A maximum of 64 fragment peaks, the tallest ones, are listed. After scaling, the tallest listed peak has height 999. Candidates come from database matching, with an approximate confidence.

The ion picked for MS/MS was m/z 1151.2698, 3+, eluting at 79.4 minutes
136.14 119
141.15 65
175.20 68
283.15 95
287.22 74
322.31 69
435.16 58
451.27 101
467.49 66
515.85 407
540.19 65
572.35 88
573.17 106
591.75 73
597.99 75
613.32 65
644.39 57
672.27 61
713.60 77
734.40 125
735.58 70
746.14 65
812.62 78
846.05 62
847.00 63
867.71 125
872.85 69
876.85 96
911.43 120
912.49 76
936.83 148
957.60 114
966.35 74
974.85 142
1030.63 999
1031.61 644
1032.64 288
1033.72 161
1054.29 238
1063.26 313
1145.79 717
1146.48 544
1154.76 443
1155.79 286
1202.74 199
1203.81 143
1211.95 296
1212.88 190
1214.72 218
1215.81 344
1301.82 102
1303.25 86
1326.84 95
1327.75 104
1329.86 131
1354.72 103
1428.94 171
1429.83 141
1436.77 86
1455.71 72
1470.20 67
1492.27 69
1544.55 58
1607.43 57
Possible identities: {"QTVNRGGGGFGGGPGPGGLQSGQTIALPAQGLIEFR": "strong, 90%"}
Modified residues: none | Calculated mass: 3450.7756 Da | Backbone bonds with an ion: 14 of 35 | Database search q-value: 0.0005 | Protein match: Transcriptional regulator protein Pur-beta (Purb, O35295) | Species: Mus musculus | Order taken from the database: Q1-G7, G8-L19, S21-Q23, A29-Q30, G31-L32
Identified fragments: y1 (175.20), y2 (322.31), y3 (451.27), y4^2+ (283.15), y6 (734.40), y8^2+ (467.49), y9 (1030.63), y9^2+ (515.85), y10^2+ (572.35), y11 (1214.72), y12 (1327.75), y13 (1428.94), b7 (713.60), b19^2+ (812.62), b20^2+ (876.85), b24^2+ (1063.26), b27^2+ (1211.95), b10-NH3 (957.60), b17-NH3 (1436.77), b20-H2O^2+ (867.71), b24-H2O^2+ (1054.29), b21-H2O^2+ or b21-NH3^2+ (911.43), y6 isotope (735.58), y13 isotope (1429.83)

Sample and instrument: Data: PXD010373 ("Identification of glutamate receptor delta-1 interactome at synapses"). Source organism: Mus musculus. The study maps proteins that bind the glutamate receptor delta-1 (GluD1) at developing synapses, to explain how it organises inhibitory synapses. GluD1 was immunoprecipitated from synaptic membrane fractions of postnatal day 15 mouse brains in three independent replicates, each compared with a control pull-down using total rabbit IgG. Recorded for this sample: strain: Swiss; material: brain synaptic membrane fraction; time: postnatal day 15; extract: immunoprecipitation, on-bead tryptic digest. Protease for the digest: trypsin. MS/MS on Orbitrap Fusion Lumos, fragmentation by HCD. The fragment scans are low resolution (about ±0.5 m/z).